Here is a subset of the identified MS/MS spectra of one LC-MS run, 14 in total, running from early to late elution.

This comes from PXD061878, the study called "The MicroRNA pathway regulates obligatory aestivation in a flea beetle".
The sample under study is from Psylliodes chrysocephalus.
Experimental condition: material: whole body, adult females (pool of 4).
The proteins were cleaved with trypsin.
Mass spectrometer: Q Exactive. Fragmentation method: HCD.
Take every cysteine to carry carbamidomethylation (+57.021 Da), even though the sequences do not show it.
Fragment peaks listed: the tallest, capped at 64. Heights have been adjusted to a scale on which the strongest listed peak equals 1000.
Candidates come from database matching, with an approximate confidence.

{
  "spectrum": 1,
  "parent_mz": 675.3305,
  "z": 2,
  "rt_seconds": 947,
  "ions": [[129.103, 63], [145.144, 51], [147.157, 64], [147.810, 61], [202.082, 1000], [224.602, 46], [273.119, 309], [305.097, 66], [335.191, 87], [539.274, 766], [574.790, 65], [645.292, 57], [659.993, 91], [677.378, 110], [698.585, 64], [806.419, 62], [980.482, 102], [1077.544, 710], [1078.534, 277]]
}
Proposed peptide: SNAPSSEATAVTSK - highly likely
Molecular formula: C54H92N16O24
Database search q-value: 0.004
Taxon: Psylliodes chrysocephalus
Fragment assignments:
  129.103 y1-H2O
  202.082 b2
  273.119 b3
  335.191 y3
  539.274 y11²⁺
  574.790 y12²⁺
  677.378 y7
  806.419 y8
  980.482 y10
  1077.544 y11

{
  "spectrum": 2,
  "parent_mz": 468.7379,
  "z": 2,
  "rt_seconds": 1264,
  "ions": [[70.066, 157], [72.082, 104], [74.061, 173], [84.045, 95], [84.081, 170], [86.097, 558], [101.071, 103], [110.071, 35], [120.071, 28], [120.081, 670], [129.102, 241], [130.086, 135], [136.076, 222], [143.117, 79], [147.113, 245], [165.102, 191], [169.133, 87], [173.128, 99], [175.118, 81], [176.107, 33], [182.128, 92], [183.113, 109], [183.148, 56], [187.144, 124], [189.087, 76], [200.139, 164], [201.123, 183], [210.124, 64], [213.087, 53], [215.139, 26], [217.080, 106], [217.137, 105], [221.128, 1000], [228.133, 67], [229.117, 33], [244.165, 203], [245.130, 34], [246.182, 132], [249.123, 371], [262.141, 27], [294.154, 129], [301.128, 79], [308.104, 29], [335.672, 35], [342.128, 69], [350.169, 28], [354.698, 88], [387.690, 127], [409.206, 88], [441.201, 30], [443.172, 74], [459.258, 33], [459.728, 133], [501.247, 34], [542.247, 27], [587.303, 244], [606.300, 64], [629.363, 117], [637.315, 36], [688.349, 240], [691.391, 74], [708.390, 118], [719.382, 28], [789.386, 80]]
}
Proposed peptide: TFTPDEVK - highly likely
Molecular formula: C42H65N9O15
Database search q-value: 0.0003
Taxon: Psylliodes chrysocephalus
Fragment assignments:
  70.066 imm. P
  72.082 imm. V
  74.061 a1
  84.045 imm. E-H2O
  84.081 imm. K-NH3
  120.081 imm. F
  129.102 y1-H2O
  130.086 y1-NH3
  147.113 y1
  201.123 int. EV-CO
  213.087 int. PD
  221.128 a2
  229.117 int. EV
  246.182 y2
  249.123 b2
  294.154 y5²⁺
  335.672 y6-H2O²⁺
  342.128 int. PDE
  350.169 b3
  409.206 y7-H2O²⁺
  441.201 int. PDEV
  459.728 p-H2O²⁺
  587.303 y5
  688.349 y6

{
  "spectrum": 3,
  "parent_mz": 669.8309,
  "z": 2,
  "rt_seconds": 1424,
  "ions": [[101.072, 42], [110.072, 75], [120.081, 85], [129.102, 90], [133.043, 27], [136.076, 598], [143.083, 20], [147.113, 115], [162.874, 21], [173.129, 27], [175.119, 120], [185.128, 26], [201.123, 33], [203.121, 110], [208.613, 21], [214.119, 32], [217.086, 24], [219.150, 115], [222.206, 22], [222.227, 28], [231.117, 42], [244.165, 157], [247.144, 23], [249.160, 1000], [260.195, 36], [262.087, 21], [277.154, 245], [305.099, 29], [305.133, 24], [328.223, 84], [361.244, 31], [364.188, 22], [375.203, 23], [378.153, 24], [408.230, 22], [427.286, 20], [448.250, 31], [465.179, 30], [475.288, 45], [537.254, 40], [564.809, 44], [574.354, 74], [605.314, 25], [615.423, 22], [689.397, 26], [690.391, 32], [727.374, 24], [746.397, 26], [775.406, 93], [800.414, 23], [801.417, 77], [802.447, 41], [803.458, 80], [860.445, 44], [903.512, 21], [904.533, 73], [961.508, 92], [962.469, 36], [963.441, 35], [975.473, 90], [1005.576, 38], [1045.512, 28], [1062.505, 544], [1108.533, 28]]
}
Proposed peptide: YISDNGDVNTLK - almost certain
Molecular formula: C57H91N15O22
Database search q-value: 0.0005
Taxon: Psylliodes chrysocephalus
Fragment assignments:
  129.102 y1-H2O
  136.076 imm. Y
  147.113 y1
  173.129 int. IS-CO
  201.123 int. IS
  214.119 int. VN
  249.160 a2
  260.195 y2
  277.154 b2
  361.244 y3
  364.188 b3
  475.288 y4
  574.354 y5
  746.397 y7
  860.445 y8
  975.473 y9
  1062.505 y10

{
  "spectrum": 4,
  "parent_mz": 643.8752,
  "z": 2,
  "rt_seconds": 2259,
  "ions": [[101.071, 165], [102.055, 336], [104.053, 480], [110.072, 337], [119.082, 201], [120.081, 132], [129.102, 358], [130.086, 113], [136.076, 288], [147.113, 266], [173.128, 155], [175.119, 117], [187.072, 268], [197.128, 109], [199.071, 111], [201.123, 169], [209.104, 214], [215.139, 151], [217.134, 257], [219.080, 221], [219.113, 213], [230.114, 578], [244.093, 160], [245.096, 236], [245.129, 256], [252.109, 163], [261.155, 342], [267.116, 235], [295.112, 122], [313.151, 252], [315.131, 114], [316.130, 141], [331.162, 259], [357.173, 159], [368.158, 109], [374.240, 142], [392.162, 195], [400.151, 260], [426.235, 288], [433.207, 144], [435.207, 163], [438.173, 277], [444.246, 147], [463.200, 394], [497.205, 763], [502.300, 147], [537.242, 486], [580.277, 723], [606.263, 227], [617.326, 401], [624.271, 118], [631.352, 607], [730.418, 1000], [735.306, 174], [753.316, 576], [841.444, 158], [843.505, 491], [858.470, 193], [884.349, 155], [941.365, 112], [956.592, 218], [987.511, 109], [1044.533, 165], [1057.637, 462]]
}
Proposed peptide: TQTLIVGGTLAGR - almost certain
Molecular formula: C55H99N17O18
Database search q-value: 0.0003
Taxon: Psylliodes chrysocephalus
Fragment assignments:
  101.071 imm. Q
  175.119 y1
  230.114 b2
  313.151 b3-H2O
  331.162 b3
  426.235 b4-H2O
  444.246 b4
  631.352 y7
  730.418 y8
  843.505 y9
  956.592 y10
  1057.637 y11
Probably mixed in: HNDAVSEMGEQIDQLNK (3+, m/z 643.30): y1 147.113, b2 252.109, y2 261.155, y3 374.240, b4 438.173, y4 502.300, b5 537.242, y5 617.326, b6 624.271, b7 753.316, y7 858.470, y8 987.511, y9 1044.533

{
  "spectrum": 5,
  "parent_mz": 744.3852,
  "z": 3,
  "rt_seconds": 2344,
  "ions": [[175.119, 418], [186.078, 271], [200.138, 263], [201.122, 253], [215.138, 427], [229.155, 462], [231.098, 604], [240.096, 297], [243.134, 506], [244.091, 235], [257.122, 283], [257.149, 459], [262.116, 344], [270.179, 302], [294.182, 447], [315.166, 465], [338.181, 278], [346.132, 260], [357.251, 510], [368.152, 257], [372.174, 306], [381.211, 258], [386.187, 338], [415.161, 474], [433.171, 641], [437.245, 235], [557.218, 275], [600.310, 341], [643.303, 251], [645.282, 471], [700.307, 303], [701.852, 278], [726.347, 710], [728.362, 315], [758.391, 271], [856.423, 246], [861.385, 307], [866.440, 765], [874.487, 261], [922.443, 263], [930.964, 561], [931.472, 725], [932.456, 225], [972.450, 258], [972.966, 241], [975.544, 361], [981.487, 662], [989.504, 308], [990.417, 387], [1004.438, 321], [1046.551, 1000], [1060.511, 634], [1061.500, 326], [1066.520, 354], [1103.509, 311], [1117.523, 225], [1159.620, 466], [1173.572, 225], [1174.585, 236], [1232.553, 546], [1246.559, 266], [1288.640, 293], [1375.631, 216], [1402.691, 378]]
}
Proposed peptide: VGLTESEINELGDTNSSKPLK - almost certain
Molecular formula: C94H159N25O37
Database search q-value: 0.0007
Taxon: Psylliodes chrysocephalus
Fragment assignments:
  270.179 b3
  357.251 y3
  701.852 y13²⁺
  758.391 y14²⁺
  866.440 y16²⁺
  874.487 y8
  922.443 y17-NH3²⁺
  930.964 y17²⁺
  931.472 y17²⁺ isotope
  972.966 y18-NH3²⁺
  981.487 y18²⁺
  989.504 y9
  1046.551 y10
  1066.520 y20²⁺
  1159.620 y11
  1288.640 y12
  1402.691 y13

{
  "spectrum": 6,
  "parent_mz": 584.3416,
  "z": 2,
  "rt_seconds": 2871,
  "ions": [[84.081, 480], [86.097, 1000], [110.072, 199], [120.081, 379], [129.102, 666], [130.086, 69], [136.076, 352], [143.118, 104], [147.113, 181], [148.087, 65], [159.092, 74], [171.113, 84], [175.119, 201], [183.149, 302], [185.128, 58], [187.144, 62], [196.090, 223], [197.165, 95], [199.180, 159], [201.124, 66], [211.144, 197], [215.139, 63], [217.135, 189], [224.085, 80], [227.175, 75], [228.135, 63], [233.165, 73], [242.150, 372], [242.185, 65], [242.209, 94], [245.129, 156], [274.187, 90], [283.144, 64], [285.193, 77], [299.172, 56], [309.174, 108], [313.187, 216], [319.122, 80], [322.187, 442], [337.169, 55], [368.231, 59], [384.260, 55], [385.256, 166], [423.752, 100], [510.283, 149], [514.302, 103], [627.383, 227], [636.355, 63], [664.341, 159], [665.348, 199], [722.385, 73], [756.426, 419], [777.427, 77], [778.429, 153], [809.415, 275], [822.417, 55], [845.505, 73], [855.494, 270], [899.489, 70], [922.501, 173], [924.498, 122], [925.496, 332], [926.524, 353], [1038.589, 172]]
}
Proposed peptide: AGIAVEIEPLR - almost certain
Molecular formula: C52H90N14O16
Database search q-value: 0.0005
Taxon: Psylliodes chrysocephalus
Fragment assignments:
  86.097 imm. L/I
  175.119 y1
  242.150 b3
  285.193 a4
  313.187 b4
  368.231 y3-NH3
  385.256 y3
  514.302 y4
  627.383 y5
  756.426 y6
  855.494 y7
  926.524 y8

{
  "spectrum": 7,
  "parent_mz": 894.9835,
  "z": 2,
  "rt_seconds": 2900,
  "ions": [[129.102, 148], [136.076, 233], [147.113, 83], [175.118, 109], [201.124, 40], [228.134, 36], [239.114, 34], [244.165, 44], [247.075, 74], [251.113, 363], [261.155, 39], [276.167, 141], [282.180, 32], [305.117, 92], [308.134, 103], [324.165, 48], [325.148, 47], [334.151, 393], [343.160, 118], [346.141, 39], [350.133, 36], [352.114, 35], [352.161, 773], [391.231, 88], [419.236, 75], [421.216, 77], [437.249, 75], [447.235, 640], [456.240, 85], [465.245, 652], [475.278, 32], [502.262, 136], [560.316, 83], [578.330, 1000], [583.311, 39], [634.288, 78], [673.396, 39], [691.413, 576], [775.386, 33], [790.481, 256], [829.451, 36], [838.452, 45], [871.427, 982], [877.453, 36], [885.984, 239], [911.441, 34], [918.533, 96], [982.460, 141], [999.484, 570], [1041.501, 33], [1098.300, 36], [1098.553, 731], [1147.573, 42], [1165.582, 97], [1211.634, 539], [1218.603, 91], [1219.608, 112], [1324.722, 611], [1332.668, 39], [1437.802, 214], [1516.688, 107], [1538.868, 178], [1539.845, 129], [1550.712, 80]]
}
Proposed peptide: [+42.0106]-AHTILLVQPGTNPETR - almost certain
Molecular formula: C78H129N23O25
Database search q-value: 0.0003
Taxon: Psylliodes chrysocephalus
Fragment assignments:
  175.118 y1
  228.134 int. VQ
  239.114 int. HT
  251.113 b2
  276.167 y2
  324.165 a3
  334.151 b3-H2O
  352.161 b3
  437.249 a4
  447.235 b4-H2O
  465.245 b4
  502.262 y4
  560.316 b5-H2O
  578.330 b5
  673.396 b6-H2O
  691.413 b6
  790.481 b7
  829.451 y15-H2O²⁺
  838.452 y15²⁺
  871.427 y8
  885.984 p-H2O²⁺
  918.533 b8
  982.460 y9-NH3
  999.484 y9
  1098.553 y10
  1211.634 y11
  1324.722 y12
  1437.802 y13

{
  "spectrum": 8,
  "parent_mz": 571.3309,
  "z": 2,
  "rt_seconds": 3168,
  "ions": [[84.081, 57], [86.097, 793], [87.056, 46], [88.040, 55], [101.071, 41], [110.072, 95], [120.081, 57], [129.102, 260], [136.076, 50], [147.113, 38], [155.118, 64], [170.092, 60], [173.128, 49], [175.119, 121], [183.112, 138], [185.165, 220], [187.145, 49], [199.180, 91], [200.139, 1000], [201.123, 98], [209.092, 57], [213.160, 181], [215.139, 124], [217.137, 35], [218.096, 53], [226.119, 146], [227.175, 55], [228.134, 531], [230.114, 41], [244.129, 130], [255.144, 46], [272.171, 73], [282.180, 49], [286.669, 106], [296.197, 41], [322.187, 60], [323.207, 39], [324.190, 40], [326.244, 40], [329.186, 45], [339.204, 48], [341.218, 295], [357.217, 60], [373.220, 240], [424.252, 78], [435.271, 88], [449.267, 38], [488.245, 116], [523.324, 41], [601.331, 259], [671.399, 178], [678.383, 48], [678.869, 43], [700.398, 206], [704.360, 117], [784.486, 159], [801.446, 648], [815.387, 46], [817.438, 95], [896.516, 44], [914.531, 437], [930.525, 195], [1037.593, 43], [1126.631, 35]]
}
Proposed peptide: NLLTVLDTPR - almost certain
Molecular formula: C50H88N14O16
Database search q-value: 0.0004
Taxon: Psylliodes chrysocephalus
Fragment assignments:
  86.097 imm. L/I
  87.056 a1
  88.040 imm. D
  173.128 int. TV-CO
  175.119 y1
  183.112 int. TV-H2O
  185.165 int. VL-CO
  187.145 int. LT-CO
  199.180 int. LL-CO
  200.139 a2
  201.123 int. TV
  213.160 int. VL
  215.139 int. LT
  227.175 int. LL
  228.134 b2
  255.144 y2-NH3
  272.171 y2
  323.207 b3-H2O
  324.190 b3-NH3
  341.218 b3
  373.220 y3
  424.252 b4-H2O
  488.245 y4
  523.324 b5-H2O
  601.331 y5
  700.398 y6
  801.446 y7
  896.516 y8-H2O
  914.531 y8
Probably mixed in: DKITQDNILVHIFR (3+, m/z 571.32): b2 244.129, y2 322.187, y3 435.271, y5 671.399, y6 784.486, b7 815.387, y9 1126.631

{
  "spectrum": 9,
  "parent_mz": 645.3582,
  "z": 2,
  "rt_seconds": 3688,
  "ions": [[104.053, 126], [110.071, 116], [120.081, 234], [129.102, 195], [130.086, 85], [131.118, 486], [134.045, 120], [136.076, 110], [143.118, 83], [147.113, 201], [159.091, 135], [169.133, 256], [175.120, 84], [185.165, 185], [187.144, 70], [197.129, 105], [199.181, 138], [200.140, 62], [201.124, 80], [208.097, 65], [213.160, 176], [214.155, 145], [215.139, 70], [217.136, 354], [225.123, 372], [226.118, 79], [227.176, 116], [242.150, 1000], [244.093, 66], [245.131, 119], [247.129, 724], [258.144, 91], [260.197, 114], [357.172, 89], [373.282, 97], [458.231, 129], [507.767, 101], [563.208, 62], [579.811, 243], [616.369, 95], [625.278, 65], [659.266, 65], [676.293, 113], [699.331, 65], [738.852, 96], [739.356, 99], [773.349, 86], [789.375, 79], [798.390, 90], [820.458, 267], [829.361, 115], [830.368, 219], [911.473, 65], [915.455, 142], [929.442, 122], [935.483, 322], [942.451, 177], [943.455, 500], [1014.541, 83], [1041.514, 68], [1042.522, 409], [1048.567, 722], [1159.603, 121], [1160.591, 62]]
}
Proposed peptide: IQLDGFNEILK - almost certain
Molecular formula: C59H96N14O18
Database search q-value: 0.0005
Taxon: Psylliodes chrysocephalus
Fragment assignments:
  120.081 imm. F
  129.102 y1-H2O
  130.086 y1-NH3
  147.113 y1
  214.155 a2
  225.123 b2-NH3
  242.150 b2
  260.197 y2
  373.282 y3
  579.811 y10-H2O²⁺
  616.369 y5
  820.458 y7
  935.483 y8
  1048.567 y9
  1159.603 y10-NH3

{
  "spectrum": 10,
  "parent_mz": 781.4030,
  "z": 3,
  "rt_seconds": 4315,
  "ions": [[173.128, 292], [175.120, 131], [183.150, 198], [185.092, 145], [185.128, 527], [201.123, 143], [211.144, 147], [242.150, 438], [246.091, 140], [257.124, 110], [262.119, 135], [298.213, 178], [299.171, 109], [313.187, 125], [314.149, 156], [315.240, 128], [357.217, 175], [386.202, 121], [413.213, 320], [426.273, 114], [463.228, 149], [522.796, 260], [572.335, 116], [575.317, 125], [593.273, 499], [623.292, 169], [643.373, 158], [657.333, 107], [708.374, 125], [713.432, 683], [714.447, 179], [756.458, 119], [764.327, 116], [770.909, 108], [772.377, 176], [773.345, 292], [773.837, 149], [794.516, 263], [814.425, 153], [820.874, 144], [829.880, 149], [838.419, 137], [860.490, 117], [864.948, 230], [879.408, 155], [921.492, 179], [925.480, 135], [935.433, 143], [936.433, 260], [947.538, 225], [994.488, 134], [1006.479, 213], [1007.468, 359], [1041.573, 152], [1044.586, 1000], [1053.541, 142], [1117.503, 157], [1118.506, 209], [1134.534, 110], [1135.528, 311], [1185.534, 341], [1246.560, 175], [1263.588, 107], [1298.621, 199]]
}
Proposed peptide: TPQFNHISMEIPSFPLLSQR - highly likely
Molecular formula: C106H164N28O30S
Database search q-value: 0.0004
Taxon: Psylliodes chrysocephalus
Fragment assignments:
  175.120 y1
  299.171 a3
  357.217 y6²⁺
  463.228 b8²⁺
  522.796 y9²⁺
  593.273 b10²⁺
  713.432 y6
  838.419 b7
  860.490 y7
  947.538 y8
  1044.586 y9
  1185.534 b10
  1298.621 b11

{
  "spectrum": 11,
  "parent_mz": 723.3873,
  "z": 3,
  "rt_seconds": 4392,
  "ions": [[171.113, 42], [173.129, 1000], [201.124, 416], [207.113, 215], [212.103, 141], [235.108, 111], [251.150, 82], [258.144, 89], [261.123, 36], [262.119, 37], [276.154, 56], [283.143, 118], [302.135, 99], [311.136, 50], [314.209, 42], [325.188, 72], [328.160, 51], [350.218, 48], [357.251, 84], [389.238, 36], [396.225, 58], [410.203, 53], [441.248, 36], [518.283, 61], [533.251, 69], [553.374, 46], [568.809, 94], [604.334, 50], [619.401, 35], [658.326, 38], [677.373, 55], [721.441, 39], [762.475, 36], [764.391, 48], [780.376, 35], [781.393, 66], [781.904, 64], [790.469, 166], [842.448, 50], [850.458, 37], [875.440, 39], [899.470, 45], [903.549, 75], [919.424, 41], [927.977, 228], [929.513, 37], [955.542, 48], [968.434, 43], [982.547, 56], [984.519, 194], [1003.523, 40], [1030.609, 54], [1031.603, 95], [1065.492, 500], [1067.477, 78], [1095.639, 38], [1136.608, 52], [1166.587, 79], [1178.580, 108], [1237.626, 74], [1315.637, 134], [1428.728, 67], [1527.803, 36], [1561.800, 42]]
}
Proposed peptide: SIIGNGVVIHLPGMFDEIEK - almost certain
Molecular formula: C98H158N24O29S
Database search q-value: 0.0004
Taxon: Psylliodes chrysocephalus
Fragment assignments:
  171.113 int. IG
  173.129 a2
  201.124 b2
  251.150 int. IH
  258.144 y2-H2O
  276.154 y2
  314.209 b3
  328.160 int. GNGV
  350.218 int. VIH
  389.238 y3
  518.283 y4
  533.251 y9²⁺
  658.326 y11²⁺
  764.391 y13²⁺
  780.376 y6
  842.448 y15²⁺
  899.470 y16²⁺
  927.977 y17²⁺
  968.434 y8
  984.519 y18²⁺
  1065.492 y9
  1178.580 y10
  1315.637 y11
  1428.728 y12
  1527.803 y13

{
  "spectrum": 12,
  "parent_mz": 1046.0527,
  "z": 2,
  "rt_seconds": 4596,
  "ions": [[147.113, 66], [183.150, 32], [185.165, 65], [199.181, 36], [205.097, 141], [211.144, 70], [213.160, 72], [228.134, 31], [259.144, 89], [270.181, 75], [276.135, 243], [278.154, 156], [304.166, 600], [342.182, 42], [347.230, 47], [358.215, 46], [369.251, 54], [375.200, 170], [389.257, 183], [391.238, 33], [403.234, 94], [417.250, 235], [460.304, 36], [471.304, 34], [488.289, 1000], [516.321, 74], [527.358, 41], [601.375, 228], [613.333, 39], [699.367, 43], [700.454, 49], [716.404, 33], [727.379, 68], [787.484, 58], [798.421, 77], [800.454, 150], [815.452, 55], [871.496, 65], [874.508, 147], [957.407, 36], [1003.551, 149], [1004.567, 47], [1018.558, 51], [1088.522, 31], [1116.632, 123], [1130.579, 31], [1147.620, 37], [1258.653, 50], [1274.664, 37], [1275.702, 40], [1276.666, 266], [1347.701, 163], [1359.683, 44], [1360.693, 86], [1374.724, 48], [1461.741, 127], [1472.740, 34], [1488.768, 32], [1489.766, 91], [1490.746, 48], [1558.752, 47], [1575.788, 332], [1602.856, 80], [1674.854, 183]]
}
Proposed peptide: FGVIVNNACLESSVLPLMK - almost certain
Molecular formula: C93H155N23O27S2
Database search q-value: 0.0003
Taxon: Psylliodes chrysocephalus
Fragment assignments:
  147.113 y1
  183.150 int. LP-CO
  185.165 int. VI-CO
  205.097 b2
  211.144 int. LP
  213.160 int. VI
  270.181 int. GVI
  278.154 y2
  304.166 b3
  369.251 int. GVIV
  389.257 a4
  391.238 y3
  417.250 b4
  488.289 y4
  516.321 b5
  601.375 y5
  613.333 b6-NH3
  727.379 b7-NH3
  798.421 b8-NH3
  874.508 y8
  1003.551 y9
  1116.632 y10
  1258.653 y11-H2O
  1276.666 y11
  1347.701 y12
  1461.741 y13
  1558.752 y14-NH3
  1575.788 y14
  1674.854 y15
Probably mixed in: FQVILDVQQFAPNEITVK (2+, m/z 1045.07): b2 276.135, y3 347.230, b3 375.200, b6 716.404, y7 800.454, y9 1018.558, y13 1488.768

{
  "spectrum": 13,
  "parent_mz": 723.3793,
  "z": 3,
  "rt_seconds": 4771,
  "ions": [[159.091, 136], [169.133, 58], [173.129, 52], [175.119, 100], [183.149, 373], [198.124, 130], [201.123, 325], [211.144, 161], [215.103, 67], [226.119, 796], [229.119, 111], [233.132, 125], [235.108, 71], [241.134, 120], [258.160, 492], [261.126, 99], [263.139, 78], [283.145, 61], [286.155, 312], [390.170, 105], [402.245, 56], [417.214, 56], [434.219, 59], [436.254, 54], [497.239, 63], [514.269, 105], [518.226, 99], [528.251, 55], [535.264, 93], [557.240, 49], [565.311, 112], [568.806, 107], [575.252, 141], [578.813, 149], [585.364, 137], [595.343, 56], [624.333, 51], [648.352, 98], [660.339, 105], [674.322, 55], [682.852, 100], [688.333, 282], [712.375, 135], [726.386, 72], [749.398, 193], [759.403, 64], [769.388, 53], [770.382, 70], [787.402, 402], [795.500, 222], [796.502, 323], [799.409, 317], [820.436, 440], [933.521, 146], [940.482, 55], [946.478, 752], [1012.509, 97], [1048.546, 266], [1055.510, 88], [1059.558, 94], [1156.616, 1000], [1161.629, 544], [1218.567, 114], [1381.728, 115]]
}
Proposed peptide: M[+15.9949]IEQGLVPQPIFSFYLNR - almost certain
Molecular formula: C101H154N24O27S
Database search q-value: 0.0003
Taxon: Psylliodes chrysocephalus
Fragment assignments:
  175.119 y1
  233.132 a2
  261.126 b2
  390.170 b3
  402.245 y3
  436.254 int. PQPI
  518.226 b4
  557.240 b5-H2O
  565.311 y4
  575.252 b5
  578.813 y9²⁺
  624.333 b6-CH4SO
  660.339 a6
  682.852 y11-NH3²⁺
  688.333 b6
  712.375 y5
  759.403 a7
  769.388 b7-H2O
  770.382 b7-NH3
  787.402 b7
  799.409 y6
  946.478 y7
  1012.509 b9
  1059.558 y8
  1156.616 y9
  1381.728 y11
Probably mixed in: WVLDIATLTGAMR (2+, m/z 723.89): b2 286.155, y4 434.219, b4 514.269, y5 535.264, y6 648.352, y7 749.398, y8 820.436, y9 933.521, y10 1048.546, y11 1161.629

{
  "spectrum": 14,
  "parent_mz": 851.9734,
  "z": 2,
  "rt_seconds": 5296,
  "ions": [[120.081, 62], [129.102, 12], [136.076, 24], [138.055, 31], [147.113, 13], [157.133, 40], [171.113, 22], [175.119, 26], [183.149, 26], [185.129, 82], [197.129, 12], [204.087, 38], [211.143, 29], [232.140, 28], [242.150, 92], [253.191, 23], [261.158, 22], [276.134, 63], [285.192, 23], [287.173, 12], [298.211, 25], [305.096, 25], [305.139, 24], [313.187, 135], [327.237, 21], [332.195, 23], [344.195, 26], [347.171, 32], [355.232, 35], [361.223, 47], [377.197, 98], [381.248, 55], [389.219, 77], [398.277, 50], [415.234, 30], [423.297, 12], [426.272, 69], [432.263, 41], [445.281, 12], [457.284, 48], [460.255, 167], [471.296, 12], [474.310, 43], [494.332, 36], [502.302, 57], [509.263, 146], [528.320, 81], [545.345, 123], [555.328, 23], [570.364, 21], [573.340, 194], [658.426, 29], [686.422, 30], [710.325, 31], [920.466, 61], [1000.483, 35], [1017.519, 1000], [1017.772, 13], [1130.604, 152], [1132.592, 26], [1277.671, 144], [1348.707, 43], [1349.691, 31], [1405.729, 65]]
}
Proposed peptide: LALGAFLPPIFADAMR - almost certain
Molecular formula: C81H127N19O19S
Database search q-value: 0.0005
Taxon: Psylliodes chrysocephalus
Fragment assignments:
  120.081 imm. F
  157.133 a2
  171.113 int. LG
  175.119 y1
  183.149 int. LP-CO
  185.129 b2
  211.143 int. LP
  242.150 int. ALG
  261.158 int. FL
  276.134 int. GAF
  298.211 b3
  313.187 int. ALGA
  327.237 a4
  332.195 int. AFL
  355.232 b4
  377.197 y3
  389.219 int. LGAF
  398.277 a5
  426.272 b5
  509.263 y9²⁺
  545.345 a6
  555.328 b6-H2O
  573.340 b6
  658.426 a7
  686.422 b7
  710.325 y6
  920.466 y8
  1000.483 y9-NH3
  1017.519 y9
  1130.604 y10
  1277.671 y11
  1348.707 y12
  1405.729 y13